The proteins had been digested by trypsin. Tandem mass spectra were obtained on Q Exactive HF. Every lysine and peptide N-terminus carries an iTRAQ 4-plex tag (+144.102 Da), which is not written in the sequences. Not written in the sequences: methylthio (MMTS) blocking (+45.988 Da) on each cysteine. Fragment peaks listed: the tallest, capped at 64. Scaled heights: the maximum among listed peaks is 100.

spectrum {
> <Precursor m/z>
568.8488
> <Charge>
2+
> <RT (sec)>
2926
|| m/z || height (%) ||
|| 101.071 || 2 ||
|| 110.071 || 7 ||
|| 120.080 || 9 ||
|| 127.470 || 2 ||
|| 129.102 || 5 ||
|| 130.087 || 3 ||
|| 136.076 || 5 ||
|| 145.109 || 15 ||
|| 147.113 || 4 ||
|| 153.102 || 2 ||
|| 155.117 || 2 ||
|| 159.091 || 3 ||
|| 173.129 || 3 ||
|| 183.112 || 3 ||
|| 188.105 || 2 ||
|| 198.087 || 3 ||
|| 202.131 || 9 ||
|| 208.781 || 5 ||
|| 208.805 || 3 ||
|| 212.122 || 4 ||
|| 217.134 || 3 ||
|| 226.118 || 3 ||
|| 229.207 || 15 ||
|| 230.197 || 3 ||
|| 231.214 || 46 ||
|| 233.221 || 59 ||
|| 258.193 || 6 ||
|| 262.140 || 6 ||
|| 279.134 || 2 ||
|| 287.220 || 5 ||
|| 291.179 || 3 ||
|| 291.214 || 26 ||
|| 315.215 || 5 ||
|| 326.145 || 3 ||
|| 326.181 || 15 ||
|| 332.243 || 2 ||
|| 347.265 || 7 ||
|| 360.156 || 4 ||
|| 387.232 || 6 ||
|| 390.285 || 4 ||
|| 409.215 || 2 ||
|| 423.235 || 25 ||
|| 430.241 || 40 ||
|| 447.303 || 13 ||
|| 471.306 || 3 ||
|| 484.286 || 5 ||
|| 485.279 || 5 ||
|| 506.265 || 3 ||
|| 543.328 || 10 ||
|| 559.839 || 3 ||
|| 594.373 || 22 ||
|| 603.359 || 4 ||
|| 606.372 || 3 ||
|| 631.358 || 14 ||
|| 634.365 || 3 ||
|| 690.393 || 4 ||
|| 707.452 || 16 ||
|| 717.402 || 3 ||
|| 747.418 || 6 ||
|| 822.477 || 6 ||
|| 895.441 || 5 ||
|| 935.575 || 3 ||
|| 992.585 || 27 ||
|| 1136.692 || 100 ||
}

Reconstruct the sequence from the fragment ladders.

Given a precursor m/z of 568.8488 and a charge of 2+, the neutral mass equals 1135.683 Da.

y-ion ladder, read starting at the C-terminus, from H2O plus a proton (19.018):
y1 291.214: +272.196 = K(+144.10)
y2 390.285: +99.071 = V
y3 447.303: +57.018 = G
y4 594.373: +147.070 = F
y5 707.452: +113.079 = L/I
y6 822.477: +115.025 = D
y7 935.575: +113.098 = L/I
Gap between the last y ion and the whole peptide (MH+): 201.12 = G with the terminal +144.10

b series from the N-terminal end, starting value H+ (1.007):
b1 202.131: +201.124 = G with the terminal +144.10
b2 315.215: +113.084 = L/I
b3 430.241: +115.026 = D
b4 543.328: +113.087 = L/I
b5 690.393: +147.065 = F
b6 747.418: +57.025 = G
The gap from the last b ion to the whole peptide (MH+, less water) is 371.26, which corresponds to a gap (could be K(+144.10) + V, in either order)

Assigned peptide GLDLFGVK, theoretical mass 1135.684 Da. Note that the steps do not separate L from I.

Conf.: very high
Ion assignments:
1136.692 → precursor
430.241 → b3
291.214 → y1
594.373 → y4
707.452 → y5
145.109 → intact tag
447.303 → y3
543.328 → b4
202.131 → b1
120.080 → immonium F
822.477 → y6
747.418 → b6
315.215 → b2
287.220 → a2
690.393 → b5
390.285 → y2
559.839 → precursor-18^2
935.575 → y7